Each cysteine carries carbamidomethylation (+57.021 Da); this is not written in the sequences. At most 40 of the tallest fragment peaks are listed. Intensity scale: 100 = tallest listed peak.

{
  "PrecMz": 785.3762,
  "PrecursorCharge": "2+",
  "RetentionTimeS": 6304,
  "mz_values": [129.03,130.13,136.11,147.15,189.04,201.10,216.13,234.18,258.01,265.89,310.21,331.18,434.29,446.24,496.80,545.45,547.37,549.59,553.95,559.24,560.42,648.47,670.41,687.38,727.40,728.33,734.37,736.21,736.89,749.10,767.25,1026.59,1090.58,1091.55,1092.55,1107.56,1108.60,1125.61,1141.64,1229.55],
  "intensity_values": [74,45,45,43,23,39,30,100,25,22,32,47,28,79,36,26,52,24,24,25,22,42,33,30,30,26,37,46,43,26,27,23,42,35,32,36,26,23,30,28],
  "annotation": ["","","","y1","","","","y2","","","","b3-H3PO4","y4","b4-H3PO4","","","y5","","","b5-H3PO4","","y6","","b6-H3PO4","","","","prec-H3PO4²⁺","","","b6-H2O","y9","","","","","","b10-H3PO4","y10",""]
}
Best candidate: S[Phospho]FNDLQHTLSLSK
Estimated probability: 99%
Modifications: phosphorylation on S1 | Molecular formula: C65H105N18O25P | Monoisotopic mass: 1568.7236 Da | Cleavages seen: 7 of 12 | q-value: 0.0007 | Protein match: Vacuole transporter chaperone complex subunit 5 (VTC5, P38966) | Position in protein: 327-339 | Taxon: Saccharomyces cerevisiae | Measured neutral mass: 1568.738 Da | Order not shown by the fragments: S1-N3, L5-H7, S10-L11

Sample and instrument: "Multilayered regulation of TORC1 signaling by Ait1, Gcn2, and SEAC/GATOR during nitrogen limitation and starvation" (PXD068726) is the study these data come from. Organism(s): Saccharomyces cerevisiae. Cleavage enzyme: trypsin. Spectra were acquired on Orbitrap Fusion Lumos. Fragment m/z values are accurate only to about 0.5.